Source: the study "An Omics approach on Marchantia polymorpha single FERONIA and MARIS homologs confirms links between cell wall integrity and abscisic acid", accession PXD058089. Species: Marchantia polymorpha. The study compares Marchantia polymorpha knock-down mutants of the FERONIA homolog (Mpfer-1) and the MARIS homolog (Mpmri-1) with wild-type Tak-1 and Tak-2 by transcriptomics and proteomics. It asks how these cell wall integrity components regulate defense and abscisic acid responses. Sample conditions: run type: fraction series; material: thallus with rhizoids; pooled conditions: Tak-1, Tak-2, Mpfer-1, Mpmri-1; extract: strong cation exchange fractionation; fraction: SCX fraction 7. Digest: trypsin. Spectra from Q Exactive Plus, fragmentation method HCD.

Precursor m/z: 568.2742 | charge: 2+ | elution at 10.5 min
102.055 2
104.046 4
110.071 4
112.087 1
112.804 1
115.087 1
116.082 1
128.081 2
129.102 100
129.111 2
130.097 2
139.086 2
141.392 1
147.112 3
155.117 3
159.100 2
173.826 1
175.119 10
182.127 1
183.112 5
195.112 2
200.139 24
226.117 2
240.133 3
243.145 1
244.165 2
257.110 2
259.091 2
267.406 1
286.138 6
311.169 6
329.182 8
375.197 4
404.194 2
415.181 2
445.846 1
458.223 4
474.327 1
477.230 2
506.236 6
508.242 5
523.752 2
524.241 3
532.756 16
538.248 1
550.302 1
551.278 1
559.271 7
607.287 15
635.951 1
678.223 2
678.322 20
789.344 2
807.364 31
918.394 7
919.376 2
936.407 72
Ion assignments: y8 = 936.407, y7 = 807.364, b2 = 200.139, y6 = 678.322, y9++ = 532.756, y5 = 607.287, y1 = 175.119, b3 = 329.182, y8-H2O = 918.394, p-H2O++ = 559.271, b3-H2O = 311.169, y4 = 506.236, b2-NH3 = 183.112, b4 = 458.223, y3 = 375.197, y9-NH3++ = 524.241, y7-H2O = 789.344, y9-H2O++ = 523.752, y8-NH3 = 919.376, int EE = 259.091, immonium E = 102.055, b2-H2O = 182.127, immonium R-NH3 = 112.087
ID: AKEEATMAER
Estimated probability: 99%
Chemical formula: C45H78N14O18S | Theoretical neutral mass: 1134.5339 Da | Share of listed intensity explained: 60% | Cleavages seen: 8 of 9 | Neutral mass: 1134.534 Da | Stretches of unproven order: A8-E9